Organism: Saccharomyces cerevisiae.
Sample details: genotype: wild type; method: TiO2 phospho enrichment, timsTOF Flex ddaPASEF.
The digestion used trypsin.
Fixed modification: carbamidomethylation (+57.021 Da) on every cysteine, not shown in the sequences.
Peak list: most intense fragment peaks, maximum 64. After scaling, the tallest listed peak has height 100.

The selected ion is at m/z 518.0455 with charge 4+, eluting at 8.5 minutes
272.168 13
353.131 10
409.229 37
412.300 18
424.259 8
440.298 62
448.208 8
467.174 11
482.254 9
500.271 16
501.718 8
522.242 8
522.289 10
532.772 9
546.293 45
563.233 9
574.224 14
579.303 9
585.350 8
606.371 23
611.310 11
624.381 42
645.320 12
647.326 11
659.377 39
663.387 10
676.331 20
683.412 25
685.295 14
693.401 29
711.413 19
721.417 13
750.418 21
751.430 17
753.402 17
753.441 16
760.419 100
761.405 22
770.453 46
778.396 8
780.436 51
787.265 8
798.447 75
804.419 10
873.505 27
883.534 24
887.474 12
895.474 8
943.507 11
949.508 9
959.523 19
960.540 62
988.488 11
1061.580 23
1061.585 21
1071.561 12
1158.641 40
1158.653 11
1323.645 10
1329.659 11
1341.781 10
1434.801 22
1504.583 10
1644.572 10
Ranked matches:
1) RVIAPSSSLPTSLTIHHPR: 99%
PTMs: none
Elemental formula: C91H153N29O26
Calculated monoisotopic mass: 2068.1542 Da
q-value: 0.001
Protein: Desmoglein-1 (DSG1, Q02413)
Protein positions: 897-915
Organism: Homo sapiens
Neutral mass: 2068.153 Da
What each peak is:
* 272.168 = y2+
* 409.229 = y3+
* 412.300 = a4+
* 440.298 = b4+
* 500.271 = int. PTSLT
* 522.289 = y9-H2O++
* 546.293 = y4+
* 606.371 = b6-H2O+
* 624.381 = b6+
* 659.377 = y5+
* 693.401 = b7-H2O+
* 711.413 = b7+
* 753.441 = b15-H2O++
* 760.419 = y6+
* 770.453 = a8+
* 780.436 = b8-H2O+
* 798.447 = b8+
* 873.505 = y7+
* 943.507 = y8-NH3+
* 960.540 = y8+
* 1061.585 = y9+
* 1158.641 = y10+